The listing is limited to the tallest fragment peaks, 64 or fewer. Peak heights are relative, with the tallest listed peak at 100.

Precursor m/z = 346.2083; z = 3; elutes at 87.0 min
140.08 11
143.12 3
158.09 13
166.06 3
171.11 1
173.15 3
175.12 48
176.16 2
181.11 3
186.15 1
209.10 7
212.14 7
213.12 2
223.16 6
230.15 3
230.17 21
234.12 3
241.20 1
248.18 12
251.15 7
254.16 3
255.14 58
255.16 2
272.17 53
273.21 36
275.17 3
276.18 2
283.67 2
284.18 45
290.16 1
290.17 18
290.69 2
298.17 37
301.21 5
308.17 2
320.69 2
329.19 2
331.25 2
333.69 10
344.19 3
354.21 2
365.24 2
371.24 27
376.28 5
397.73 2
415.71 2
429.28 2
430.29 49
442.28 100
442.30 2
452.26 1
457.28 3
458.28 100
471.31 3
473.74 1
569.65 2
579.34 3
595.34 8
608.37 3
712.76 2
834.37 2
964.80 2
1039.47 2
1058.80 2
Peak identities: 143.12 internal-AV-CO | 158.09 y1-NH3 | 171.11 internal-AV | 175.12 y1 | 181.11 internal-HA-CO | 209.10 internal-HA | 223.16 internal-LH-CO | 230.17 whole tag | 251.15 internal-LH | 254.16 y2-H2O | 255.14 y2-NH3 | 272.17 y2 | 290.17 y5 2+ | 298.17 b3 2+ | 308.17 internal-HAV | 333.69 b4 2+ | 354.21 y3-NH3 | 371.24 y3 | 430.29 a2 | 442.28 y4 | 458.28 b2 | 579.34 y5 | 595.34 b3
Likeliest peptide: (tmt)-DLHAVPR
Chance of being right: 0.98
Calculated monoisotopic mass: 1035.6028 Da; Backbone bonds with an ion: 5 of 6; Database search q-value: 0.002; Organism: Homo sapiens; Neutral mass: 1035.603 Da; Peptide ends: one end was not made by the enzyme; Residues the ladder does not order: D1-L2

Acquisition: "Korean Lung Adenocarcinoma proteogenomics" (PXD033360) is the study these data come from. The sample under study is from Homo sapiens. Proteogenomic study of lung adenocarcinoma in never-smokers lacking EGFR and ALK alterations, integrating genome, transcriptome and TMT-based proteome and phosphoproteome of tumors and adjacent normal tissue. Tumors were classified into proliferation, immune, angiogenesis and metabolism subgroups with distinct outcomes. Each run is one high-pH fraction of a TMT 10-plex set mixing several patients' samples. Recorded for this sample: material: lung tissue; clinical group: never-smoker lung adenocarcinoma without EGFR or ALK alteration; extract: tryptic peptides, high-pH reversed-phase fraction, global proteome; fraction: 9. Proteolytic enzyme: trypsin. How were the spectra acquired? On Q Exactive, using HCD.